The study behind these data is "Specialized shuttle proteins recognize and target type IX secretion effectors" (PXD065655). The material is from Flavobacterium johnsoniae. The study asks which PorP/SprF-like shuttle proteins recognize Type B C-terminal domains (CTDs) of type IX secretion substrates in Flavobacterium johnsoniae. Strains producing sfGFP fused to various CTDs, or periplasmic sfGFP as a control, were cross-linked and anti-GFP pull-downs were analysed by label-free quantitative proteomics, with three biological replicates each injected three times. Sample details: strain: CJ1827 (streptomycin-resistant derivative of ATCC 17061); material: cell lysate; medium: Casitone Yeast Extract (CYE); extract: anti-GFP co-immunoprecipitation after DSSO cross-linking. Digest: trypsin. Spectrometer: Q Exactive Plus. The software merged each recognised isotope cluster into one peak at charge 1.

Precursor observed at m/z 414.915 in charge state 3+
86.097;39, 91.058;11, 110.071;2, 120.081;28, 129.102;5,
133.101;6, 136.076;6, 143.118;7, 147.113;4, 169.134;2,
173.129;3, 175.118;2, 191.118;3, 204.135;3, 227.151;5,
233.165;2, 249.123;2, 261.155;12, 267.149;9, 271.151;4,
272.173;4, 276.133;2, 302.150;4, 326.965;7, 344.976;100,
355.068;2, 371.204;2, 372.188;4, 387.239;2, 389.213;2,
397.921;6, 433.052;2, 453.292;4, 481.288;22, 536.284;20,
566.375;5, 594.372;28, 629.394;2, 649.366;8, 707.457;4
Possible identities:
1. NRPILIFQGGK (very high, 99%)
Chemical formula: C57H95N17O14
Calculated monoisotopic mass: 1241.7244 Da
Share of listed intensity explained: 51%
Bond coverage: 8 of 10
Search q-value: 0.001
Measured neutral mass: 1241.723 Da
Specificity: one end was not made by the enzyme
Stretches of unproven order: N1-R2, P3-I4
Peak identities: imm L/I = 86.097; b5 = 594.372; imm F = 120.081; b4 = 481.288; y5 = 536.284; y3 = 261.155; y6 = 649.366; a5 = 566.375; y1-H2O = 129.102; a4 = 453.292; y1 = 147.113; b2 = 271.151; b6 = 707.457; y4-NH3 = 372.188; y2 = 204.135; y4-H2O = 371.204; y4 = 389.213; int. FQ = 276.133